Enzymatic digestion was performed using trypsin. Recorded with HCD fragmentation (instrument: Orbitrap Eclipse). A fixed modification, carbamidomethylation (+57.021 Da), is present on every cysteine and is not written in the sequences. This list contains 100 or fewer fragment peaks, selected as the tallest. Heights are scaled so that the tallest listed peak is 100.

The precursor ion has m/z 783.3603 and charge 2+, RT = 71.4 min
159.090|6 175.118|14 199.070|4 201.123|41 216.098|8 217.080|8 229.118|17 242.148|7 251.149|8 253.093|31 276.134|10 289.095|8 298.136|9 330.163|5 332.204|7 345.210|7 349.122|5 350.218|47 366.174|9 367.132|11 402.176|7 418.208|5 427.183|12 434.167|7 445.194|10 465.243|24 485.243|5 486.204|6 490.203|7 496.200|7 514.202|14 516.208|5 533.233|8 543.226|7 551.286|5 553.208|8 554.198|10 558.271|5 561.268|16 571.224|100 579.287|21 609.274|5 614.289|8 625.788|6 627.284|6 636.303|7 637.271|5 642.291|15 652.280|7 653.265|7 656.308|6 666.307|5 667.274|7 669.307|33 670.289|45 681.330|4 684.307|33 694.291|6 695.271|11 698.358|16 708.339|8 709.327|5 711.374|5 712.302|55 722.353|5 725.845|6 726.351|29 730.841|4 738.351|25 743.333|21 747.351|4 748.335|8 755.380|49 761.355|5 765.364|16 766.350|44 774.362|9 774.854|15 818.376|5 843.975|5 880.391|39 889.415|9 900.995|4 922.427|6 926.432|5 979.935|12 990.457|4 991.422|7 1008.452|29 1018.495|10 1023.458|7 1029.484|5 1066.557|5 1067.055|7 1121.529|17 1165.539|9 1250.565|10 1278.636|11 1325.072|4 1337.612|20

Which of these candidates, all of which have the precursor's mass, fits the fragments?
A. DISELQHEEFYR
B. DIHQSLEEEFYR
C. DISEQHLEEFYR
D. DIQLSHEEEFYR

It's A: DISELQHEEFYR.

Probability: 0.99
Interpreted peaks:
175.118,y1
201.123,a2
229.118,b2
298.136,b3-H2O
330.163,internal ISE
427.183,b4-H2O
445.194,b4
485.243,y3
558.271,b5
561.268,y8++
614.289,y4
625.788,y9++
669.307,y10++
725.845,y11++
743.333,y5
774.362,prec-H2O++
774.854,prec-NH3++
880.391,y6
991.422,y7-NH3
1008.452,y7
1121.529,y8
1250.565,y9
1337.612,y10